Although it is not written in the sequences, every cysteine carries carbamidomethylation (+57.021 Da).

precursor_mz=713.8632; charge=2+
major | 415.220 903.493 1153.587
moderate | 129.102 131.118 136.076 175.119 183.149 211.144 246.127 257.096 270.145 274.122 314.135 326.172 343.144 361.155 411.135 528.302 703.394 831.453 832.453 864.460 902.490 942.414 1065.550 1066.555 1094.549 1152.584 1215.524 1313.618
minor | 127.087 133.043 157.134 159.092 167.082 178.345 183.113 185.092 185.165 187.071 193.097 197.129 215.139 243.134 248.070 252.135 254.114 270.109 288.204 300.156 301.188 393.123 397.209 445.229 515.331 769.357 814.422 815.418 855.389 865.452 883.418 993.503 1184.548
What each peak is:
ion	m/z
y3	301.188
b2	185.092
y1-H2O	129.102
b2-H2O	167.082
b3-H2O	254.114
Match: PSSPAELEALMGPK
Confidence: 0.30
Alternatives: none close
Neutral mass: 1425.712 Da

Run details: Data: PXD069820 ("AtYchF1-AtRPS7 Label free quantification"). Species sampled: Arabidopsis thaliana. The sample: material: whole seedlings; time: 11 days old. Digestion: trypsin. Acquisition details: instrument Orbitrap Fusion Lumos, fragmentation HCD.